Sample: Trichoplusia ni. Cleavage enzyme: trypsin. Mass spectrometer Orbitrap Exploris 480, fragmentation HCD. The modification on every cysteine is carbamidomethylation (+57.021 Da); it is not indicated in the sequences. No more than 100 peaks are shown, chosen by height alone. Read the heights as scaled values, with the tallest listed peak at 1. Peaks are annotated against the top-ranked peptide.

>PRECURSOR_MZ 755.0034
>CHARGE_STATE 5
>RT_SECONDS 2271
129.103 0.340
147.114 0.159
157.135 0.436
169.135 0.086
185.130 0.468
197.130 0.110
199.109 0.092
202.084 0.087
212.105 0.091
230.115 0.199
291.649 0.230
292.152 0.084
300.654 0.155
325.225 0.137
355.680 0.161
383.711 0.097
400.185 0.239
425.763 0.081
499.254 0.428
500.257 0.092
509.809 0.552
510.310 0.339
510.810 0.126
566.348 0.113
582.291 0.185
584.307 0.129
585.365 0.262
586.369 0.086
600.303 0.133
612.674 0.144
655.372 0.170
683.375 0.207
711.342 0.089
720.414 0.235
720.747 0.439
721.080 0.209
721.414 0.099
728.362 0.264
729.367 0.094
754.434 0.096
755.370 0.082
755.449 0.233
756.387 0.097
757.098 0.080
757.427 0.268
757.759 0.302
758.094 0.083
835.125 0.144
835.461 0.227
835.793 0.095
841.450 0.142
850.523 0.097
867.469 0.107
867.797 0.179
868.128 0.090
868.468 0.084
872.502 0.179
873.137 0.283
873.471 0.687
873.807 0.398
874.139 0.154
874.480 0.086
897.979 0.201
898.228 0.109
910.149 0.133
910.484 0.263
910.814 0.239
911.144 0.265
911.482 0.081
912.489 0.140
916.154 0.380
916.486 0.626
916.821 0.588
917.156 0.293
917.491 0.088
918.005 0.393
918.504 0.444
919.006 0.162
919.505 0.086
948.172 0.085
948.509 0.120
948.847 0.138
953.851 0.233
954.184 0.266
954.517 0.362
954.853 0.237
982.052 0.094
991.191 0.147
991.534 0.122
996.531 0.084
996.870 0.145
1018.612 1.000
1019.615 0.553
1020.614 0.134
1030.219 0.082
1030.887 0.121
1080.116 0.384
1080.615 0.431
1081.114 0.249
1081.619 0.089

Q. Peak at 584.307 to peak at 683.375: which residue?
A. gap=99.068; residue=valine (V); residue mass=99.068

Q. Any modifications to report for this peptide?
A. No, none to report.

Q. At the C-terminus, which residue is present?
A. K, lysine.

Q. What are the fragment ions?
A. 129.103 y(1)-18, 147.114 y(1), 157.135 a(2), 169.135 internal PV-28, 185.130 b(2), 197.130 internal PV, 199.109 internal PT, 202.084 internal SN, 212.105 internal TQ-18, 230.115 internal TQ, 325.225 internal PVK, 400.185 internal PTSN, 425.763 y(7)^2+, 499.254 internal PTSNV, 500.257 internal PTSNV isotope, 509.809 y(9)^2+, 510.310 y(9)^2+ isotope, 510.810 y(9)^2+ 2nd isotope, 566.348 y(10)^2+, 584.307 b(6), 585.365 y(5), 586.369 y(5) isotope, 600.303 internal PTSNVT, 683.375 b(7), 720.414 y(20)^3+, 720.747 y(20)^3+ isotope, 721.080 y(20)^3+ 2nd isotope, 721.414 y(20)^3+ 3rd isotope, 835.125 y(23)^3+, 835.461 y(23)^3+ isotope, 835.793 y(23)^3+ 2nd isotope, 850.523 y(7), 873.137 y(24)^3+, 873.471 y(24)^3+ isotope, 873.807 y(24)^3+ 2nd isotope, 874.139 y(24)^3+ 3rd isotope, 912.489 b(9), 916.154 y(25)^3+, 916.486 y(25)^3+ isotope, 916.821 y(25)^3+ 2nd isotope, 917.156 y(25)^3+ 3rd isotope, 918.005 y(17)^2+, 918.504 y(17)^2+ isotope, 919.006 y(17)^2+ 2nd isotope, 919.505 y(17)^2+ 3rd isotope, 953.851 y(26)^3+, 954.184 y(26)^3+ isotope, 954.517 y(26)^3+ 2nd isotope, 954.853 y(26)^3+ 3rd isotope, 982.052 y(18)^2+, 996.531 y(27)^3+, 996.870 y(27)^3+ isotope, 1018.612 y(9), 1019.615 y(9) isotope, 1020.614 y(9) 2nd isotope, 1030.219 y(28)^3+, 1080.116 y(20)^2+, 1080.615 y(20)^2+ isotope, 1081.114 y(20)^2+ 2nd isotope, 1081.619 y(20)^2+ 3rd isotope

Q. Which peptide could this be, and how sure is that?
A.
- LAPTSNVTQIENSEQPVKPTESSTTLPAHKPELVK (confidence 99%)

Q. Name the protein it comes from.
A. Chromodomain-helicase-DNA-binding protein 7 (LOC113501251, A0A7E5WBN9), residues 479 to 513.

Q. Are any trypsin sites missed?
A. There are none.

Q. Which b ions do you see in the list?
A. b2, b6, b7 and b9.

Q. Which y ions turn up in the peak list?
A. y1, y5, y7, y9, y10, y17, y18, y20, y23, y24, y25, y26, y27 and y28.